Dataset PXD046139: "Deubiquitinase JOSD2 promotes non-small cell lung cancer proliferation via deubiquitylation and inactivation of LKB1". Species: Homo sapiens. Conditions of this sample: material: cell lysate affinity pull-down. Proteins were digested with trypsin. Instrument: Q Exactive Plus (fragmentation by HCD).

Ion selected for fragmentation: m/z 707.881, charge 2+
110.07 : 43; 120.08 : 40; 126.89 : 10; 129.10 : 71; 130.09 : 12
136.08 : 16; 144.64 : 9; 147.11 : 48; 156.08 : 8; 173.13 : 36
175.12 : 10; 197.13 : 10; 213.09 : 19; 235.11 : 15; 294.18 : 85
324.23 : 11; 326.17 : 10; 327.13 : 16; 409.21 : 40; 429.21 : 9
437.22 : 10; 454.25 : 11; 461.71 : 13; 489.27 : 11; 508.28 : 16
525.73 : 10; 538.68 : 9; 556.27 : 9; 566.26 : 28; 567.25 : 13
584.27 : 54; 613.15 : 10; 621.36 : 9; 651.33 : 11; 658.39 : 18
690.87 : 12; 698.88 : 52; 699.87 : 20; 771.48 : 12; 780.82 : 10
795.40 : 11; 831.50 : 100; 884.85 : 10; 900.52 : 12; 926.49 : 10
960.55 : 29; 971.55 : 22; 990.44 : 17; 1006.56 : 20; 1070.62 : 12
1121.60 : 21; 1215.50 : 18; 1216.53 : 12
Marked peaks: 147.11 [y1 +K], 294.18 [y2 +F], 409.21 [y3 +D], 508.28 [y4 +V], 621.36 [y5 +L], 831.50 [y7 +PI], 960.55 [y8 +E], 213.09 [b2 +[Delta:H(2)C(2)]-EG], 327.13 [b3 +N], 584.27 [b5 +KE], 454.25 [b8++ +PIL], 1006.56 [b9 +V], 1121.60 [b10 +D], 129.10 [y1-H2O], 130.09 [y1-NH3], 1070.62 [y9-H2O], 437.22 [b4-H2O], 566.26 [b5-H2O], 567.25 [b5-NH3], 556.27 [a5], 698.88 [parent-H2O++], 324.23 [PIL internal], 429.21 [GNKE internal], 120.08 [imm(F)]
Proposed peptide: [Delta:H(2)C(2)]-EGNKEPILVDFK
Probability correct: 90%
Also possible: nothing close
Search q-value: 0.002; Protein's organism: Homo sapiens; Observed mass: 1413.747 Da; Stretches of unproven order: E1-G2, P6-I7